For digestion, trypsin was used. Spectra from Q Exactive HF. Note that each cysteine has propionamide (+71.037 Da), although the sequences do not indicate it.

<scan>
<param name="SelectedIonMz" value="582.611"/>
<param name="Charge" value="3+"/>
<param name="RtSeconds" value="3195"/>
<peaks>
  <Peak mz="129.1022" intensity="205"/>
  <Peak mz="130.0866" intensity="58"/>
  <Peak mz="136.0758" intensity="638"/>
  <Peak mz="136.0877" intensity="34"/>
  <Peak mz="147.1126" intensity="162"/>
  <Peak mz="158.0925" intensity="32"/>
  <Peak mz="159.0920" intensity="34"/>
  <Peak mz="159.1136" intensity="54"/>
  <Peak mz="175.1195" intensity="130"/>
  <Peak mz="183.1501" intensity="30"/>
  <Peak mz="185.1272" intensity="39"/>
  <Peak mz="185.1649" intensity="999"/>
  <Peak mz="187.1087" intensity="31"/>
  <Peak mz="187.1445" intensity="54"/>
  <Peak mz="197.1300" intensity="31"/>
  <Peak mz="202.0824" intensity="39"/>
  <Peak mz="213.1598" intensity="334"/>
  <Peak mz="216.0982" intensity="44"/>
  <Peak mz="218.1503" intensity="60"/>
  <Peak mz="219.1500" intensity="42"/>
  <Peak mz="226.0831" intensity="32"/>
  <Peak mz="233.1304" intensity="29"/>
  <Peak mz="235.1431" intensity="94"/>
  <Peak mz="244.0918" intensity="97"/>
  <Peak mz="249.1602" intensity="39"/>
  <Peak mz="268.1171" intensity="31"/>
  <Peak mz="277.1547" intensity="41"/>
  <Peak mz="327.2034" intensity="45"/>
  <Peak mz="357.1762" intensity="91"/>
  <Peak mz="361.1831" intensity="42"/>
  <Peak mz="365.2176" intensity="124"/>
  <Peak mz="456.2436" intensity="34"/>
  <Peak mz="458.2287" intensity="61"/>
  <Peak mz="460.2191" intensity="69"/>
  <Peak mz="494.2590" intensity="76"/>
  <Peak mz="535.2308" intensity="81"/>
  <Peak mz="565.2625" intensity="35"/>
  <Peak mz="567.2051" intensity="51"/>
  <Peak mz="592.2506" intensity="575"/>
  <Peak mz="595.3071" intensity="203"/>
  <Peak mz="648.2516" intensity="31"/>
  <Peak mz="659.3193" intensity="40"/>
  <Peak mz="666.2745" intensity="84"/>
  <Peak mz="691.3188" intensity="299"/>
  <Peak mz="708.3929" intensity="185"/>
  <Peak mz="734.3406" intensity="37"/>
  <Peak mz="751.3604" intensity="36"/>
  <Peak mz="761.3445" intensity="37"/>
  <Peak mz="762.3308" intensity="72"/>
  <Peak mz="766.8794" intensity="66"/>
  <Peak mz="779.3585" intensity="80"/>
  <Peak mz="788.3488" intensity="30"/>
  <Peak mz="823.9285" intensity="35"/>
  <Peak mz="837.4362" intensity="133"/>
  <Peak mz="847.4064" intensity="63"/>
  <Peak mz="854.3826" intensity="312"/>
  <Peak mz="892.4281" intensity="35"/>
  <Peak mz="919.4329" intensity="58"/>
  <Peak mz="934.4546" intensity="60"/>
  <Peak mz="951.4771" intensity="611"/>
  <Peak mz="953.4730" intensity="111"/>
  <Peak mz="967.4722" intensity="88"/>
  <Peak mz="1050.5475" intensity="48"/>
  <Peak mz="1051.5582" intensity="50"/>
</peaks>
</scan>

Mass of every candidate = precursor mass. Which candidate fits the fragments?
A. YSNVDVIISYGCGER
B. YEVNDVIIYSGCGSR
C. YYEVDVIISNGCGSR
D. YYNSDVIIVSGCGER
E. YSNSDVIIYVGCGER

Option E: YSNSDVIIYVGCGER. Series b and y, matched ions: 5 for A, 1 for B, 1 for C, 5 for D and 11 for E.

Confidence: 99%
Annotated peaks:
136.0758,imm(Y)
158.0925,y(1)-NH3
175.1195,y(1)
268.1171,y(4)^2
361.1831,y(3)
535.2308,y(4)
567.2051,b(5)
592.2506,y(5)
666.2745,b(6)
691.3188,y(6)
751.3604,a(7)
761.3445,b(7)-H2O
762.3308,b(7)-NH3
779.3585,b(7)
854.3826,y(7)
967.4722,y(8)